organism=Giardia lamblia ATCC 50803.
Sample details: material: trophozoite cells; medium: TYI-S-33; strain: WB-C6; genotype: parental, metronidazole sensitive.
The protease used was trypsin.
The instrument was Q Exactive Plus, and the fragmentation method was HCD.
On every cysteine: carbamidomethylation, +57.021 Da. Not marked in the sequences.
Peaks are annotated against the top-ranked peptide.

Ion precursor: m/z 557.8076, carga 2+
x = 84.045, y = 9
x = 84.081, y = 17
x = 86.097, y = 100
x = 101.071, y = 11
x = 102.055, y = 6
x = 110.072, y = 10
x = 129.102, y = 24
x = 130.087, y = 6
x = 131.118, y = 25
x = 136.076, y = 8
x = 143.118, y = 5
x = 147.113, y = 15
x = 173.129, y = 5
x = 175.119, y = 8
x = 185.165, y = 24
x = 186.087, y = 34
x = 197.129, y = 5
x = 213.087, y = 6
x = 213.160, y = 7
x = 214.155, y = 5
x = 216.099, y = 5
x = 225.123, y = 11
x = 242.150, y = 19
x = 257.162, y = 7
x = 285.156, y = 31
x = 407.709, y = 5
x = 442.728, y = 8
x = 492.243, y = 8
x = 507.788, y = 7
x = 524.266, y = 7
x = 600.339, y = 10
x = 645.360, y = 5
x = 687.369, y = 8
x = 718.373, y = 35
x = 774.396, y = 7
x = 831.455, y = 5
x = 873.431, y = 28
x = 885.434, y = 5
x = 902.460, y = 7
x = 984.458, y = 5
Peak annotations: imm. L/I (86.10) | a2 (185.17) | y1-H2O (129.10) | imm. K-NH3 (84.08) | y1 (147.11) | imm. Q (101.07) | imm. E-H2O (84.05) | y8-H2O²⁺ (442.73) | y7 (774.40) | y8 (902.46) | b2 (213.16) | b5-NH3 (524.27) | y1-NH3 (130.09) | imm. E (102.06) | y6 (645.36) | y8-NH3 (885.43)
Rank 1: VIQEAVQAEK 0.90
Modified residues: none
Chemical formula: C48H83N13O17
Mass error: -2.1 ppm
Share of listed intensity explained: 47%
Bonds covered: 4 of 9
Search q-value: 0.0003
Protein match: Uncharacterized protein (GL50803_0010853, D3KGH2)
Precursor neutral mass: 1113.601 Da